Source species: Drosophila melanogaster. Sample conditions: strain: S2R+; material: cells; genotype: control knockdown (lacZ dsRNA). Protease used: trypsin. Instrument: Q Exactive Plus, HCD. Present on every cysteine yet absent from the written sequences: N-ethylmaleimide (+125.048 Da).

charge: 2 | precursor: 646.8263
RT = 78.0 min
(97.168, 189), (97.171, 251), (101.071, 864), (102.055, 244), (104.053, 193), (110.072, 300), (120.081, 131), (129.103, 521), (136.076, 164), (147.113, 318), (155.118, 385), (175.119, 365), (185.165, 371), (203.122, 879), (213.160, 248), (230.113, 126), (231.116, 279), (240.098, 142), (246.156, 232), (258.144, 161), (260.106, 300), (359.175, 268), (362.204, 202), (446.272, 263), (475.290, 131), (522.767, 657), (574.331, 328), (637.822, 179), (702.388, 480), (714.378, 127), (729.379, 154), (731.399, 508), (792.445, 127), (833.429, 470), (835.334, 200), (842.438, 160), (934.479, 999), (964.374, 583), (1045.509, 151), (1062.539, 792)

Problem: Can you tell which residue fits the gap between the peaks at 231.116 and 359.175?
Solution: With a residue mass of 128.059, glutamine (Q) matches the gap of 128.059.

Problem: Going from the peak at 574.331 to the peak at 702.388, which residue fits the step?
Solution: Subtraction gives 128.057, which matches the residue mass of glutamine (Q) (128.059).

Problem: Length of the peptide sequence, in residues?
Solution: The peptide has 11 residues.

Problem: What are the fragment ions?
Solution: 175.119 y1 +R | 246.156 y2 +A | 446.272 y4 +SL | 574.331 y5 +Q | 702.388 y6 +Q | 833.429 y7 +M | 934.479 y8 +T | 1062.539 y9 +Q | 231.116 b2 +VM | 359.175 b3 +Q | 1045.509 y9-NH3 | 522.767 y9-H2O^2 | 203.122 a2 | 637.822 parent-H2O^2 | 230.113 int. QT | 260.106 int. MQ | 101.071 Q immonium | 104.053 M immonium

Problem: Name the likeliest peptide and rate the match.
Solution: {"VMQTMQQSLAR": "99%"}

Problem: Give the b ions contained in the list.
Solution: b2 and b3.

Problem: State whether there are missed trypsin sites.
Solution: It has none.

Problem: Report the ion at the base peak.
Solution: m/z 934.479 = y8; the last 8 residues (TMQQSLAR), charge 1+.